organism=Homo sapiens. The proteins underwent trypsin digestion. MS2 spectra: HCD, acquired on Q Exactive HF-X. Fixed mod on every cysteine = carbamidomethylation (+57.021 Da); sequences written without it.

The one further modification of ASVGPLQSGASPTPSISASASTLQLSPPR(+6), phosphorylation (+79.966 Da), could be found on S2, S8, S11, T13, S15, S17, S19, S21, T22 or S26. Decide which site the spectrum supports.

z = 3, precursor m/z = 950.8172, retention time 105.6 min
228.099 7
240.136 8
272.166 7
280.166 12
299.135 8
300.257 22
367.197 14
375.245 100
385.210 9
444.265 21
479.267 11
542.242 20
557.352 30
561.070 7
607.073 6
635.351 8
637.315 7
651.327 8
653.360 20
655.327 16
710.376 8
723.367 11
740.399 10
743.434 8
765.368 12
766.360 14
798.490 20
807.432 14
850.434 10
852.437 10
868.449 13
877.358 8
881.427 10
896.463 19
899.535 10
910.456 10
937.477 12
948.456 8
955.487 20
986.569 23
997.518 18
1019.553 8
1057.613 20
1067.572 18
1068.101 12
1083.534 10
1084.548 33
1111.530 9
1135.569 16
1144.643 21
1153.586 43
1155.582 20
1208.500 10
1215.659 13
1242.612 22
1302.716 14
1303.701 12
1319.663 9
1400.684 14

So it is S26: ASVGPLQSGASPTPSISASASTLQLS(ph)PPR(+6). y4 at 542.242, y5 at 655.327 and y7 at 896.463 can be explained by S26 but not by T22. Fits S26, not S21: y4 at 542.242, y7 at 896.463 and y8 at 997.518. What is seen for y4 at 542.242, y9 at 1084.548 and y10 at 1155.582 fits S26 and does not fit S19.

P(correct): 0.99
Peak labels:
  375.245 y3 +PPR(+6)
  542.242 y4 +S(ph)
  655.327 y5 +L
  896.463 y7 +LQ
  997.518 y8 +T
  1084.548 y9 +S
  1155.582 y10 +A
  1242.612 y11 +S
  1400.684 y13 +SA
  653.360 b7
  740.399 b8 +S
  868.449 b10 +GA
  955.487 b11 +S
  1153.586 b13 +PT
  444.265 y4-H3PO4
  557.352 y5-H3PO4
  637.315 y5-H2O
  765.368 y6-H2O
  766.360 y6-NH3
  798.490 y7-H3PO4
  899.535 y8-H3PO4
  986.569 y9-H3PO4
  1057.613 y10-H3PO4
  1144.643 y11-H3PO4
  1215.659 y12-H3PO4
  1302.716 y13-H3PO4
  240.136 b3-H2O
  635.351 b7-H2O
  723.367 b8-NH3
  850.434 b10-H2O
  937.477 b11-H2O
  1135.569 b13-H2O
  1319.663 b15-H2O
  385.210 int(PSIS)